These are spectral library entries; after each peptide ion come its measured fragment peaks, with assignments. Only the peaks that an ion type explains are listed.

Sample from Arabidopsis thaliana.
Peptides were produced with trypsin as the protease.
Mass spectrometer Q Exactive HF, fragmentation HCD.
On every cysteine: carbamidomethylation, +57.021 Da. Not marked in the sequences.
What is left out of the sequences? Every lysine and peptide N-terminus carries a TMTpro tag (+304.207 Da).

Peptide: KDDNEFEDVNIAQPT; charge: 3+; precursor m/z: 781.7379
101.071	66	Imm-Q
102.055	50	y_1-H2O+
120.066	67	y_1+
120.081	105	Imm-F
185.128	28	int. IA
187.108	36	int. DV-CO
199.108	53	y_2-H2O+
200.102	22	int. AQ
200.140	58	int. NI-CO
214.118	27	int. VN
215.102	18	int. DV
217.118	847	y_2+
226.117	15	int. QP
228.135	50	int. NI
245.077	17	int. ED
277.117	23	int. EF
299.170	15	int. NIA
305.215	68	cleaved tag
327.167	79	y_3-H2O+
328.150	22	y_3-NH3+
329.145	17	int. DVN
345.175	18	y_3+
369.260	21	b_1++
392.142	32	int. FED
426.775	67	b_2++
484.289	100	b_3++
541.311	62	b_4++
605.832	285	b_5++
679.366	161	b_6++
743.887	161	b_7++
792.394	43	b_8-H2O++
801.400	999	b_8++
850.934	239	b_9++
852.550	15	b_2+
898.952	49	b_10-H2O++
907.956	455	b_10++
964.501	43	b_11++
967.573	39	b_3+
1601.801	18	b_8+
Estimated confidence: confident, 99%

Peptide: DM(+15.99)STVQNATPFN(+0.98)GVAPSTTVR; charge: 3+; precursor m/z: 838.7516
101.071	140	Imm-Q
120.081	89	Imm-F
158.093	77	y_1-NH3+
173.092	58	int. AT
175.119	252	y_1+
186.088	115	int. NA
201.123	41	int. TV
217.134	367	int. PF-CO
228.134	97	int. VQ
243.109	176	int. QN
245.129	155	int. PF
269.124	54	int. NAT-H2O
274.188	42	y_2+
287.135	56	int. NAT
305.214	95	cleaved tag
314.146	98	int. QNA
346.175	47	int. TPF
360.154	234	int. PFN(+0.98)
375.235	55	y_3+
392.247	75	a_1+
417.177	192	int. PFN(+0.98)G
420.241	268	b_1+
476.284	43	y_4+
503.280	52	b_2-CH4SO+
516.246	73	int. PFN(+0.98)GV
563.316	47	y_5+
567.277	237	b_2+
587.284	64	int. PFN(+0.98)GVA
590.310	66	b_3-CH4SO+
623.825	40	y_12++
636.300	68	b_3-H2O+
643.342	106	y_6-NH3+
654.309	148	b_3+
660.368	738	y_6+
691.358	182	b_4-CH4SO+
714.377	65	y_7-NH3+
727.361	70	a_4+
731.405	678	y_7+
737.346	296	b_4-H2O+
755.356	514	b_4+
790.426	175	b_5-CH4SO+
826.431	107	a_5+
830.474	127	y_8+
836.414	110	b_5-H2O+
854.425	470	b_5+
887.494	899	y_9+
918.486	121	b_6-CH4SO+
982.482	228	b_6+
1002.521	361	y_10+
1032.528	74	b_7-CH4SO+
1096.526	86	b_7+
1103.566	62	b_8-CH4SO+
1149.590	178	y_11+
1167.563	76	b_8+
1204.617	50	b_9-CH4SO+
1228.632	63	y_12-H2O+
1246.642	999	y_12+
1268.609	59	b_9+
1347.691	85	y_13+
Estimated confidence: confident, 99%

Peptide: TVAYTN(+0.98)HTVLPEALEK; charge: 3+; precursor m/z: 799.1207
102.056	60	Imm-E
110.072	478	Imm-H
136.076	321	Imm-Y
199.108	78	int. PE-CO
201.124	58	int. TV
221.104	53	int. HT-H2O
227.103	132	int. PE
239.115	62	int. HT
298.140	108	int. PEA
305.214	542	cleaved tag
336.131	64	int. TN(+0.98)H-H2O
354.142	45	int. TN(+0.98)H
406.262	130	b_1+
411.224	47	int. LPEA
451.320	999	y_1+
505.330	112	b_2+
537.779	97	b_7-H2O++
546.787	533	b_7++
548.374	82	a_3+
562.352	67	y_2-H2O+
576.368	247	b_3+
580.362	383	y_2+
588.305	606	b_8-H2O++
597.310	374	b_8++
637.837	156	b_9-H2O++
693.447	235	y_3+
711.438	53	a_4+
739.430	240	b_4+
746.474	122	y_4-H2O+
764.483	177	y_4+
840.479	184	b_5+
955.506	359	b_6+
990.579	556	y_6+
Estimated confidence: confident, 99%